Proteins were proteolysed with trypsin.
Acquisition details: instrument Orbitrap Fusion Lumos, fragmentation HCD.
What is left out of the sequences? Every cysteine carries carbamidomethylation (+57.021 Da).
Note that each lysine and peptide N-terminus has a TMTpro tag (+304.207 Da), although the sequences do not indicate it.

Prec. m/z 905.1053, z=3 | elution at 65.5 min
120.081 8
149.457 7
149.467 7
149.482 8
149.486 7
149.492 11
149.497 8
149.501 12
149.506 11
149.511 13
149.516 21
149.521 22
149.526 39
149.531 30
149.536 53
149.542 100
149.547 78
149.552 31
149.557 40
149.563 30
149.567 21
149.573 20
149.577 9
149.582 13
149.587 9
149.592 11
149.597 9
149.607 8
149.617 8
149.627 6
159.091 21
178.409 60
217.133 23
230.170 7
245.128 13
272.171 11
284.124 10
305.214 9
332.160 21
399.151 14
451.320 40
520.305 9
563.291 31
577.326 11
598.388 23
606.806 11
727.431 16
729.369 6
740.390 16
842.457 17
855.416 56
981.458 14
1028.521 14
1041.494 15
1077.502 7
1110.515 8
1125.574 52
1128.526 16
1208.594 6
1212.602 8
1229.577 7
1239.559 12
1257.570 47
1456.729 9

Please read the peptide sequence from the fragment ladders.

The precursor's neutral mass is 2712.294 Da, given m/z 905.1053 and charge 3+.

y-ion series, C-terminus onward, starting at 19.018 (water plus a proton):
y1 451.320: +432.302 = K(+304.21)
y2 598.388: +147.068 = F
y3 727.431: +129.043 = E
y4 842.457: +115.026 = D
y? 1028.521: +186.064 = perhaps W, or A + D, or E + G (order unknown)
y? 1125.574: +97.053 = P
y? 1212.602: +87.028 = S
y? 1456.729: +244.127 = perhaps F + P, or L/I + M (order unknown)
Taking the last y ion from MH+ leaves 1256.57 = a gap, left open

The b ladder begins at 1.007 (a proton) and is read from the N-terminus:
b2 520.305: +519.298 = perhaps N + T, or Q + S, after taking off the terminal +304.21 (order unknown)
b3 577.326: +57.021 = G
b4 740.390: +163.064 = Y
b5 855.416: +115.026 = D
b6 1041.494: +186.078 = W
b7 1128.526: +87.032 = S
b8 1257.570: +129.044 = E

That gives (519.298 Da)GYDWSE(244.127 Da)SP(186.064 Da)DEFK; these steps do not settle the rest.

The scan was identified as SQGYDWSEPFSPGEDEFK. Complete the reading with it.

- (tmtpro)-SQ: calculated 519.298, observed 519.298
- PF: calculated 244.121, observed 244.127
- GE: calculated 186.064, observed 186.064
Peptide mass: 2712.284 Da (calculated).

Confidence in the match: 0.99
Labelled peaks: imm(F) = 120.081 | imm(W) = 159.091 | internal-PGE = 284.124 | cleaved tag = 305.214 | internal-PFS = 332.160 | internal-PGED = 399.151 | y1 = 451.320 | b2 = 520.305 | y7++ = 563.291 | b3 = 577.326 | y2 = 598.388 | y8++ = 606.806 | y3 = 727.431 | b4 = 740.390 | y4 = 842.457 | b5 = 855.416 | y6 = 1028.521 | b6 = 1041.494 | b7-H2O = 1110.515 | y7 = 1125.574 | b7 = 1128.526 | y8 = 1212.602 | a8 = 1229.577 | b8-H2O = 1239.559 | b8 = 1257.570 | y10 = 1456.729